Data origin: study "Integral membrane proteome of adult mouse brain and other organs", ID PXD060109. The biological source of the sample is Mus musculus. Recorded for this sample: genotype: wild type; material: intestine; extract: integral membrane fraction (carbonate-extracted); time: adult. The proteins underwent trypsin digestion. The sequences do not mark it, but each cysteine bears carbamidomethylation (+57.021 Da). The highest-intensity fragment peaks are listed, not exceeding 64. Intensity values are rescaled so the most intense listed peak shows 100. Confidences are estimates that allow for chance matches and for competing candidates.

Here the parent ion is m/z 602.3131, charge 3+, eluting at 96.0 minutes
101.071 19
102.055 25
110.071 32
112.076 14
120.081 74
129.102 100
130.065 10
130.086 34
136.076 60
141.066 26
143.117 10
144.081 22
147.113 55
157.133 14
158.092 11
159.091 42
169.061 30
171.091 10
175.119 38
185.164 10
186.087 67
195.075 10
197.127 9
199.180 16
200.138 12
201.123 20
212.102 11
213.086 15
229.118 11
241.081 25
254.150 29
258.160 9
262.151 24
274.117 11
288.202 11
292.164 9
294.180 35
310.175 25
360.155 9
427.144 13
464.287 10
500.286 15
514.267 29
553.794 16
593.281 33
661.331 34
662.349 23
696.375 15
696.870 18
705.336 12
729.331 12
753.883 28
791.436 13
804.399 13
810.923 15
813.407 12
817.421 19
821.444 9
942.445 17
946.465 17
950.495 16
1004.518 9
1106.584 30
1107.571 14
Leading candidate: ANIDWVK(+27.99)ENKDAVFK (confidence 90%)
Mods: formylation on K7 | Theoretical neutral mass: 1803.9155 Da | Explained intensity: 45% | Source protein: Aminopeptidase N (Anpep, P97449) | Protein positions: 945-959 | Species: Mus musculus
Assigned peaks: 102.055 [E immonium] | 120.081 [F immonium] | 129.102 [y(1)-H2O] | 130.086 [y(1)-NH3] | 147.113 [y(1)] | 158.092 [a(2)] | 159.091 [W immonium] | 169.061 [b(2)-NH3] | 186.087 [b(2)] | 197.127 [y(3)(2+)] | 294.180 [y(2)] | 464.287 [y(4)] | 514.267 [int IDWV] | 553.794 [y(9)(2+)] | 696.375 [y(11)(2+)] | 696.870 [y(11)(2+) isotope] | 753.883 [y(12)(2+)] | 821.444 [y(7)] | 950.495 [y(8)] | 1106.584 [y(9)]